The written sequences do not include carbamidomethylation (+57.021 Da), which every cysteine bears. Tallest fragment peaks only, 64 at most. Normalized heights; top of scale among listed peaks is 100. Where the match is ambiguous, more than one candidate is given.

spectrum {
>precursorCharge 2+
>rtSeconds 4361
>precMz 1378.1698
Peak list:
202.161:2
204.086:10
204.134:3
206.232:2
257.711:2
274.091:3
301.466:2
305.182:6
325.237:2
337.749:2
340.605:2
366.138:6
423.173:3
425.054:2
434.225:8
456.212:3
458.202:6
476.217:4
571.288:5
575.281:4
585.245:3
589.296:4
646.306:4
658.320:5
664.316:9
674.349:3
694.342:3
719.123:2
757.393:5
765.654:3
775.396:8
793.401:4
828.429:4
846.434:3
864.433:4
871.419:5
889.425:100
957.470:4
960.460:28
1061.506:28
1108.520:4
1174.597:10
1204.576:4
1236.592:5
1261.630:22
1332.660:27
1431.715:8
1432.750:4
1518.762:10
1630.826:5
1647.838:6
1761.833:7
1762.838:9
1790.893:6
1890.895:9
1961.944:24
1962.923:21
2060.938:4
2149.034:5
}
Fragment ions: y2 (204.134) | y3 (305.182) | y4 (434.225) | y6 (664.316) | y8 (889.425) | y9 (960.460) | y10 (1061.506) | y11 (1174.597) | y12 (1261.630) | y13 (1332.660) | y14 (1431.715) | y15 (1518.762) | y17 (1761.833) | y18 (1890.895) | y19 (1961.944) | b7 (694.342) | b8 (793.401) | b9 (864.433) | b11 (1108.520) | b12 (1236.592) | y6-H2O (646.306) | y8-H2O (871.419) | y13-NH3(2+) (658.320) | b6-H2O (589.296) | b8-H2O (775.396) | b9-H2O (846.434) | PQTE internal (456.212) | y17+i (1762.838)
First choice: LSSFATSVAEDQSVASLTAPQTEETGK isolated at M+1
Confidence: highly likely
Not ruled out: none
Monoisotopic mass: 2753.3243 Da | From protein: Microtubule-associated protein 1A (Map1a, Q9QYR6) | Position in protein: 837-863 | Protein's organism: Mus musculus | Observed mass: 2754.325 Da (M+1 peak) | Order not shown by the fragments: L1-S7, P20-Q21, T22-E23, G26-K27

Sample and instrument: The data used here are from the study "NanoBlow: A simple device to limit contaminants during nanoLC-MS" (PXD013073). The biological material was derived from Mus musculus. Recorded for this sample: material: brain tryptic digest; dose: 100 ng peptide injected. The digestion used trypsin. Spectra were acquired by HCD fragmentation; the instrument was Q Exactive.